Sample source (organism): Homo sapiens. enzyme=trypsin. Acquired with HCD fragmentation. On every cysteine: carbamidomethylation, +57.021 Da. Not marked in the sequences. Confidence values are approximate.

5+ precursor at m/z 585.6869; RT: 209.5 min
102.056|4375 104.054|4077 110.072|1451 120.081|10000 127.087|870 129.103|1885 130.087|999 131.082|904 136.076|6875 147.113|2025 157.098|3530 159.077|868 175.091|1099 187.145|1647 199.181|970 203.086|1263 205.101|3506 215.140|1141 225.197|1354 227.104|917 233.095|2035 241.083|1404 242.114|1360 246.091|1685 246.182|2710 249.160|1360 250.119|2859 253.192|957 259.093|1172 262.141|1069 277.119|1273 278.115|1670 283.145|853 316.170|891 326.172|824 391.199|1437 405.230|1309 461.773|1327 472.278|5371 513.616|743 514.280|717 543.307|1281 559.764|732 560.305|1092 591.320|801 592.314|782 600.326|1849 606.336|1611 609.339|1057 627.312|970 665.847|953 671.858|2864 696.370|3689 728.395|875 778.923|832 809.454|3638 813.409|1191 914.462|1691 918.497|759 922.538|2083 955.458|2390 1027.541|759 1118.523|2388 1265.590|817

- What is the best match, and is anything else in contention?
  TMETLHLEYFEEAMNYLLSHPEVK (0.99)

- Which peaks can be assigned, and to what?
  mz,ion
102.056,immonium E
104.054,immonium M
110.072,immonium H
120.081,immonium F
129.103,y1-H2O
130.087,y1-NH3
136.076,immonium Y
147.113,y1
175.091,AM-CO internal
187.145,TL-CO internal
203.086,AM internal
205.101,a2
215.140,TL internal
227.104,PE internal
233.095,b2
241.083,EE-H2O internal
246.091,MN internal
246.182,y2
250.119,NY-CO internal
259.093,EE internal
277.119,FE internal
278.115,NY internal
326.172,PEV internal
391.199,NYL internal
405.230,y7++
461.773,y8++
472.278,y4
543.307,y9++
559.764,b9++
592.314,y5-NH3
600.326,y10++
609.339,y5
665.847,y11++
696.370,y6
809.454,y7
922.538,y8
955.458,b8
1118.523,b9
1265.590,b10

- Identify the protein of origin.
  Acyl-coenzyme A thioesterase 2, mitochondrial (ACOT2, P49753), residues 261 to 284.

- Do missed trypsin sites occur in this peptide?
  None were missed.

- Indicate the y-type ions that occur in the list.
  y1, y2, y4, y5, y6, y7, y8, y9, y10 and y11.

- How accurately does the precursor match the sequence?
  The error is +7.1 ppm relative to the theoretical m/z of 585.6827.